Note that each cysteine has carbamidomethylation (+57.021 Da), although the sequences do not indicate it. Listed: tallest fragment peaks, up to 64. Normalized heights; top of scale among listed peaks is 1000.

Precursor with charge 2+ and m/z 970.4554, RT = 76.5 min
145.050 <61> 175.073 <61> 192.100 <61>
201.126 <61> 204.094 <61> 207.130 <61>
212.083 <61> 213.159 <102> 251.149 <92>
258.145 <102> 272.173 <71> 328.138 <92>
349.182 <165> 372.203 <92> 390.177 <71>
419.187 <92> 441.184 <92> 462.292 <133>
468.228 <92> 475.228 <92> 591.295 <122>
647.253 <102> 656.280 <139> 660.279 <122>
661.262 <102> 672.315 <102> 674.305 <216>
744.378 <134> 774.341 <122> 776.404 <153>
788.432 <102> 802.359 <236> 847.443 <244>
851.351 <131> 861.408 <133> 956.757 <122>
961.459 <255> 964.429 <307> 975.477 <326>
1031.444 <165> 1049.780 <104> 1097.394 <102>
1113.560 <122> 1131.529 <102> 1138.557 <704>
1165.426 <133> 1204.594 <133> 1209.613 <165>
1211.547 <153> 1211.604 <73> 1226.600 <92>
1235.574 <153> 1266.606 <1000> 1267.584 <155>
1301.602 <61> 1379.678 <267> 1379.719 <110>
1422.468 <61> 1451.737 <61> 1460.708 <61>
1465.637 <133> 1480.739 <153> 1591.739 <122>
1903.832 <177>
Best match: DAADSTLGAYQAAQDIAMK
Confidence in the match: secure
Mass error: -1.6 ppm
Bonds covered: 10 of 18
Observed mass: 1938.896 Da
Order taken from the database: D1-S5, Q14-I16, A17-K19
Annotated peaks: 656.28 [b7-H2O], 674.31 [b7], 776.40 [y7], 802.36 [b9], 847.44 [y8], 961.46 [precursor-H2O 2+], 975.48 [y9], 1138.56 [y10], 1209.61 [y11], 1235.57 [b13], 1266.61 [y12], 1379.72 [y13], 1480.74 [y14], 1591.74 [b16]

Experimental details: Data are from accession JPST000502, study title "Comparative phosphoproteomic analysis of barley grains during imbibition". Experimental condition: organism: Hordeum vulgare; strain: Golden Promise; material: embryo; extract: phosphopeptide enrichment (HAMMOC, titania). The proteins had been digested by trypsin. The instrument used was TripleTOF 5600.